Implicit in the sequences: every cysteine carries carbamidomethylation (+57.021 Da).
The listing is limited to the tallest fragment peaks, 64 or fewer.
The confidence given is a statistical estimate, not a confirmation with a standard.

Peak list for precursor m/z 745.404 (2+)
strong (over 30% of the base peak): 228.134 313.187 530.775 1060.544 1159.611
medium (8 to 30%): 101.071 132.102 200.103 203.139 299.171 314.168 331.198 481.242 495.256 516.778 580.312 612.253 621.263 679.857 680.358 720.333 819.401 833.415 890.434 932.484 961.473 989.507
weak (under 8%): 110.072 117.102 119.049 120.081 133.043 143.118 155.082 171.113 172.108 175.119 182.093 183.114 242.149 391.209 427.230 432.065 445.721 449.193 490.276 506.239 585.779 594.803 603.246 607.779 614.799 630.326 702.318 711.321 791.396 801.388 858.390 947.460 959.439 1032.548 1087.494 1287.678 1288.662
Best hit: VPGHVDDVLGAVQAL
How sure: 0.99
Modified residues: none
Molecular formula: C66H108N18O21
Monoisotopic mass: 1488.7936 Da
Matched intensity: 73%
Backbone bonds with an ion: 10 of 14
Source protein: thioredoxin-dependent peroxiredoxin (C7S16_0974, A0AAW9D3H2)
Position in protein: 139-153
Organism: Burkholderia thailandensis
Order not shown by the fragments: V1-H4
Fragment ions:
132.102 → y1
203.139 → y2
331.198 → y3
391.209 → b4
490.276 → b5
720.333 → b7
819.401 → b8
932.484 → b9
989.507 → b10
495.256 → b10^2+
1060.544 → b11
530.775 → b11^2+
1159.611 → b12
580.312 → b12^2+
1287.678 → b13
679.857 → b14^2+
313.187 → y3-H2O
314.168 → y3-NH3
702.318 → b7-H2O
801.388 → b8-H2O
1032.548 → a11
143.118 → int LG-CO
155.082 → int PG
171.113 → int LG
172.108 → int QA-CO
200.103 → int QA
228.134 → int VQ
242.149 → int LGA
299.171 → int AVQ
506.239 → int PGHVD
621.263 → int PGHVDD
101.071 → Q immonium
110.072 → H immonium
680.358 → b14^2+ isotope

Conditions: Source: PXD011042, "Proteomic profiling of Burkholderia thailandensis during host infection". The study covers Homo sapiens and Burkholderia thailandensis. Click reaction with biotin-alkyne and streptavidin enrichment; short SDS-PAGE lane cut into 10 bands, in-gel trypsin digestion; nanoLC C18 coupled to Q Exactive, data-dependent top-15, label-free spectral counting. The sample: extract: total lysate (input); fraction: gel band 10. The peptides come from proteins digested with trypsin. Measured on Q Exactive.